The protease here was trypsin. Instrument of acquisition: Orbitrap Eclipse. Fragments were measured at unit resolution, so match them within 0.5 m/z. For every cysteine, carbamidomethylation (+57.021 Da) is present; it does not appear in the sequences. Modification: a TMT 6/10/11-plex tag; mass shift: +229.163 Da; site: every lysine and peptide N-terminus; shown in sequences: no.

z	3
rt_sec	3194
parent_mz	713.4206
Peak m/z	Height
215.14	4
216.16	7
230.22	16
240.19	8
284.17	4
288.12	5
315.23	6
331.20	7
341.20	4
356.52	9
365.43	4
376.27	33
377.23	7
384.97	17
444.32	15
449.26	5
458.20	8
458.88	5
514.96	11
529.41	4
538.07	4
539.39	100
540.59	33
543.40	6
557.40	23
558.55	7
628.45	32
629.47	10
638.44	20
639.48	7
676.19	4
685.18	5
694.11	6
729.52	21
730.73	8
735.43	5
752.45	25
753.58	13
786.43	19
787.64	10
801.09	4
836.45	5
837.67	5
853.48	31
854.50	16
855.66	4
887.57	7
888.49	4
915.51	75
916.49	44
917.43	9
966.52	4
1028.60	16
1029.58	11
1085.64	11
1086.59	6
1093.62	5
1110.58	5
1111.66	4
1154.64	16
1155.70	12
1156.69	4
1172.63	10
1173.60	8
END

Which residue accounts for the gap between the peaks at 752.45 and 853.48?
The spacing of 101.03 matches threonine (T), whose residue mass is 101.05.

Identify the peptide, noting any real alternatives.
TILATGELGSLTNVYK
Match confidence: high

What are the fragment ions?
y1 = 376.27, y2 = 539.39, y3 = 638.44, y4 = 752.45, y5 = 853.48, y6 = 966.52, y8 = 1110.58, b1 = 331.20, b2 = 444.32, b3 = 557.40, b4 = 628.45, b5 = 729.52, b6 = 786.43, b7 = 915.51, b8 = 1028.60, b8 2+ = 514.96, b9 = 1085.64, b9 2+ = 543.40, b10 = 1172.63, b12 2+ = 694.11, y4-NH3 = 735.43, y5-NH3 = 836.45, y8-NH3 = 1093.62, b10-H2O = 1154.64, a3 = 529.41, a7 = 887.57, y1 iso1 = 377.23, y2 iso1 = 540.59, b3 iso1 = 558.55, b4 iso1 = 629.47, y3 iso1 = 639.48, y4 iso1 = 753.58, y5 iso1 = 854.50, b7 iso1 = 916.49, b8 iso1 = 1029.58, b9 iso1 = 1086.59, b10-H2O iso1 = 1155.70, b10 iso1 = 1173.60

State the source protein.
Deoxyribose-phosphate aldolase (Dera, Q91YP3), residues 189 to 204.

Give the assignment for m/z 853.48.
The ion y5 accounts for m/z 853.48: the last 5 residues (TNVYK), charge 1+.

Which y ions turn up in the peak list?
y1, y2, y3, y4, y5, y6 and y8.